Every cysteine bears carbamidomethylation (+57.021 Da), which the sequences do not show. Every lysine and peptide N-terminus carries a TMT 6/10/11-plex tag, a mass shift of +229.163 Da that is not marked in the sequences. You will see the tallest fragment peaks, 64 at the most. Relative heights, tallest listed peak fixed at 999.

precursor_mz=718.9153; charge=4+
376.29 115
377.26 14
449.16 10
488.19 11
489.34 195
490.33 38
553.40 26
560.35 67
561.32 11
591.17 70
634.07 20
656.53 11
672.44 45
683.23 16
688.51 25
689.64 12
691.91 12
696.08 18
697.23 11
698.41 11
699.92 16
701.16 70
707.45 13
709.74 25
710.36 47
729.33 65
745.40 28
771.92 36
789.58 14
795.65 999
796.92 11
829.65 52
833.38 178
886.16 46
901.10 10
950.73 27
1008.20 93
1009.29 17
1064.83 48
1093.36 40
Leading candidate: LSVGLEDEKDLLEDLGQALK
Assignment confidence: 99%
Other candidates: -
Modifications: only the fixed ones; Calculated monoisotopic mass: 2871.6413 Da; Precursor error: -3.2 ppm; Matched intensity: 70%; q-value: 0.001; Species: Rattus norvegicus; Precursor neutral mass: 2871.632 Da
Ions assigned: 795.65: b18+++ | 489.34: y2 | 376.29: y1 | 1008.20: b14++ | 560.35: y3 | 829.65: b11++ | 1064.83: b15++ | 886.16: b12++ | 1093.36: b16++ | 490.33: y2 iso1 | 745.40: y5 | 950.73: b13++ | 688.51: y4 | 377.26: y1 iso1 | 689.64: y4 iso1 | 561.32: y3 iso1

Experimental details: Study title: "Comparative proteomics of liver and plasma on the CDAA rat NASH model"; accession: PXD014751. The specimen is from Rattus norvegicus. Sample conditions: strain: Han Wistar (RjHan:WI); time: 12 weeks on diet; diet: CDAA and CSAA animals mixed in one TMT plex. The digestion used trypsin. These are CID spectra acquired on Orbitrap Fusion Lumos. Expect fragment mass errors of up to 0.5 m/z.